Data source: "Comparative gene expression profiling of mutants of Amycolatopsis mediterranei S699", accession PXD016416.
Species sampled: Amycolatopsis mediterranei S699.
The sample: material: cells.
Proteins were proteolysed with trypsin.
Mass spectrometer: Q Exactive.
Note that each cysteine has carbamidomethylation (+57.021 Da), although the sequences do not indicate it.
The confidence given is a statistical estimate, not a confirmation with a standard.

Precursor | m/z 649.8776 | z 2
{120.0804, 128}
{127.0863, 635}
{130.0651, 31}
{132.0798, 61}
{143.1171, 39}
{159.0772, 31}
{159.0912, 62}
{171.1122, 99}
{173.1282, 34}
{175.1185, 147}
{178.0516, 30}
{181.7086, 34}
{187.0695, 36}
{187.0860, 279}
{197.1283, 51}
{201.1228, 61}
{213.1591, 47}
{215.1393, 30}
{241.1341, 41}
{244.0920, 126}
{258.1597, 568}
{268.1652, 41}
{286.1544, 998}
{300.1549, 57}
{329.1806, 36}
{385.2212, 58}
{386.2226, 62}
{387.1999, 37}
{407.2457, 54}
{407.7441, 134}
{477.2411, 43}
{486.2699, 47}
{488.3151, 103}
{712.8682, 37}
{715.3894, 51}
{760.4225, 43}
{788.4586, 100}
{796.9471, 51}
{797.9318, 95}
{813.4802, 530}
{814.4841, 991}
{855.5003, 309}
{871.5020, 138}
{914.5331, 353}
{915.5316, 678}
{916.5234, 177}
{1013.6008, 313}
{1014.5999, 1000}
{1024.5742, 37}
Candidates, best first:
- VWVTPVETVIR | confident, 99%
Mods: none; Molecular formula: C61H99N15O16; Calculated monoisotopic mass: 1297.7394 Da; Intensity explained: 36%; Bond coverage: 5 of 10; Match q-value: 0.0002; Species: Amycolatopsis mediterranei; Measured neutral mass: 1297.741 Da
What each peak is:
159.0912 → immonium W
175.1185 → y1
258.1597 → a2
286.1544 → b2
385.2212 → b3
387.1999 → internal-WVT
407.2457 → y7++
486.2699 → b4
488.3151 → y4
813.4802 → y7
914.5331 → y8
1013.6008 → y9